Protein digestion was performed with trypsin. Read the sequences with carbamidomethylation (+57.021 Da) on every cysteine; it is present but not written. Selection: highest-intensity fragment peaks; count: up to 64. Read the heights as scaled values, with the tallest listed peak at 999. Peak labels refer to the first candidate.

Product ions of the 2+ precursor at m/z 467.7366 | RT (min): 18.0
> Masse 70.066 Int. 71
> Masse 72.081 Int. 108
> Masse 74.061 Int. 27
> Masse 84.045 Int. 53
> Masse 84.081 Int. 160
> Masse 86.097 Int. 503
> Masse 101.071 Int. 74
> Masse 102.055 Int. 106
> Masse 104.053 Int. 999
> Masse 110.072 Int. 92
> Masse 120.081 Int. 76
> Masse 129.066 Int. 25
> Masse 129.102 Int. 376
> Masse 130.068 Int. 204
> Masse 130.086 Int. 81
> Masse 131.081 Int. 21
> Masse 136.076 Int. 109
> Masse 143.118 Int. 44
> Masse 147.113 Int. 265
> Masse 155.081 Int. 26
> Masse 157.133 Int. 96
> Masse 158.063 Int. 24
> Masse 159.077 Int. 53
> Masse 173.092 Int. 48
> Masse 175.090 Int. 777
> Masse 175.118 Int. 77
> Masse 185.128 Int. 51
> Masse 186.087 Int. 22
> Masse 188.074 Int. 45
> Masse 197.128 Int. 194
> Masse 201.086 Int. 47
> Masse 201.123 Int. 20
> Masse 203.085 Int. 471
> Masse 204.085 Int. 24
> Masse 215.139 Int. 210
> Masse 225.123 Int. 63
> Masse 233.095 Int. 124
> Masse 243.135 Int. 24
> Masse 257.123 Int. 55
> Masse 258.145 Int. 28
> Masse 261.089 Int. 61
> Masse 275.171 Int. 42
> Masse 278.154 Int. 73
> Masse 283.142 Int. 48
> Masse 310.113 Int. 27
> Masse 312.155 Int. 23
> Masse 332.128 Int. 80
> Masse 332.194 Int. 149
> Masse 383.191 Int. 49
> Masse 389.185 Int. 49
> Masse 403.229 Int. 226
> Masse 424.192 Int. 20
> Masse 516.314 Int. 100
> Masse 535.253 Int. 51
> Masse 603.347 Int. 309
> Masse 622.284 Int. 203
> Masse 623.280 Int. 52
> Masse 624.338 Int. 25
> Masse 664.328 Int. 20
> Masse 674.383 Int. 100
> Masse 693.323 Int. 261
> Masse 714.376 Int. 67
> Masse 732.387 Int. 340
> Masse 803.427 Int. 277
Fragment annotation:
- 147.11: y1 +K
- 275.17: y2 +Q
- 332.19: y3 +G
- 403.23: y4 +A
- 516.31: y5 +I
- 603.35: y6 +S
- 732.39: y7 +E
- 803.43: y8 +A
- 203.09: b2 +MA
- 332.13: b3 +E
- 129.10: y1-H2O
- 130.09: y1-NH3
- 258.15: y2-NH3
- 714.38: y7-H2O
- 175.09: a2
- 129.07: int(AG)
- 157.13: int(IA-CO)
- 173.09: int(AE-CO)
- 185.13: int(IA)
- 186.09: int(GQ)
- 201.09: int(AE)
- 201.12: int(SI)
- 257.12: int(AGQ)
- 84.05: E-H2O immonium
- 84.08: K-NH3 immonium
- 86.10: L/I immonium
- 101.07: Q immonium
- 102.06: E immonium
- 104.05: M immonium
- 204.09: b2 iso1
Candidates:
#1 MAESIAGQK - very high, 99%
Mods: none; Share of listed intensity explained: 69%; Bond coverage: 8 of 8; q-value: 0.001; Precursor neutral mass: 933.459 Da; Order taken from the database: none